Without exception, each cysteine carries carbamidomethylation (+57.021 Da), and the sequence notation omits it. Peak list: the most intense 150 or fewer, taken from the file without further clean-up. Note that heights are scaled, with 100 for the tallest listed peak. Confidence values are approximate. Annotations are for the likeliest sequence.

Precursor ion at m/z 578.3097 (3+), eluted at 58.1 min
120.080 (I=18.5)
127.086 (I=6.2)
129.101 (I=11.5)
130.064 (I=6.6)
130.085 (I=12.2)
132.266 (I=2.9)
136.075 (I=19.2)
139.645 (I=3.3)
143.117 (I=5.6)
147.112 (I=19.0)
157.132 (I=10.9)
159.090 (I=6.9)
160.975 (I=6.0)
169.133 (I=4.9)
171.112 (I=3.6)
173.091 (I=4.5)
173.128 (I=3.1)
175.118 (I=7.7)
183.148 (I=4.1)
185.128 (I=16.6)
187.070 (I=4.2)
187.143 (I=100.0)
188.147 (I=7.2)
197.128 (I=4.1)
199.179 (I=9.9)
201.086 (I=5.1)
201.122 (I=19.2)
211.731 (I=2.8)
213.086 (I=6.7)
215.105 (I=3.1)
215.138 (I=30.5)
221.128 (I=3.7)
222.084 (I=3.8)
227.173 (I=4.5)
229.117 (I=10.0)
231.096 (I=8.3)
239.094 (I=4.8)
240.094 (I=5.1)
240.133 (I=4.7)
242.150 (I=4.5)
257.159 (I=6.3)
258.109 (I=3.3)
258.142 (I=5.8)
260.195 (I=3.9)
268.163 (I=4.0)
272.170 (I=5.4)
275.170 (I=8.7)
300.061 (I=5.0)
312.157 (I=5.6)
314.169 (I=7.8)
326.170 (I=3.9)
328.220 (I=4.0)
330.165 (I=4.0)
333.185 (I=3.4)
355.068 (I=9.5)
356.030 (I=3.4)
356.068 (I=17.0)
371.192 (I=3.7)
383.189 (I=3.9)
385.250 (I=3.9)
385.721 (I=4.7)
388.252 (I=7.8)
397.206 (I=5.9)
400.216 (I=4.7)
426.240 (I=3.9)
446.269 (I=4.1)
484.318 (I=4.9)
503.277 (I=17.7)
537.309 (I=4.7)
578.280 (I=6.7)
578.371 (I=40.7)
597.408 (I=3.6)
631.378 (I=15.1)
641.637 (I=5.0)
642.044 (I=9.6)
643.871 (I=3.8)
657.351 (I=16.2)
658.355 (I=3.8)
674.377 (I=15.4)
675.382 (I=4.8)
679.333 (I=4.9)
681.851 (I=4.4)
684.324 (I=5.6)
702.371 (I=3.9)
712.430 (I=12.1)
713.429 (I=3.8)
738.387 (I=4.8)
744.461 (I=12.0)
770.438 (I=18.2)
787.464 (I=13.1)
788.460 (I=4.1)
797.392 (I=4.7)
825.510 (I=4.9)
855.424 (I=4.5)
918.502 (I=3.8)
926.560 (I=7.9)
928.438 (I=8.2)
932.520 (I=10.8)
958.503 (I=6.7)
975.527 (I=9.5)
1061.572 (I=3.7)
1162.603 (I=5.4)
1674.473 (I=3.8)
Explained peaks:
- 187.143: a2
- 215.138: b2
- 147.112: y1
- 770.438: y6-NH3
- 503.277: y4
- 657.351: y5-NH3
- 674.377: y5
- 787.464: y6
- 130.085: y1-NH3
- 129.101: y1-H2O
- 975.527: y8
- 275.170: y2
- 928.438: b9-H2O
- 388.252: y3
- 314.169: LAE internal
- 188.147: a2 13C
- 958.503: y8-NH3
- 257.159: y2-H2O
- 258.142: y2-NH3
- 675.382: y5 13C
- 400.216: LK(+43.01)D internal
- 385.721: y6-NH3++
- 797.392: b8-H2O
- 788.460: y6 13C
- 197.128: b2-H2O
- 328.220: b3
- 658.355: y5-NH3 13C
- 918.502: y7
Ranking: {"TILAETEGMLK(+43.01)DLQK": "90%"}
Calculated monoisotopic mass: 1731.9077 Da; Precursor mass error: -0.2 ppm; Explained intensity: 41%; Backbone bonds with an ion: 10 of 14; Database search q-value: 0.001; Protein: Ribosome-binding protein 1 (RRBP1, Q28298); Taxon: Canis lupus; Order taken from the database: T1-I2, A4-E7

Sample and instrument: Species: Canis lupus lupus. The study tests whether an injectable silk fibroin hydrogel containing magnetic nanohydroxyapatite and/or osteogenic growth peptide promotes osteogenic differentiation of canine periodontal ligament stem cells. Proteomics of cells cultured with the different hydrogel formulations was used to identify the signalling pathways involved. Sample details: material: periodontal ligament stem cells. Enzyme: trypsin. The spectra were recorded on Q Exactive.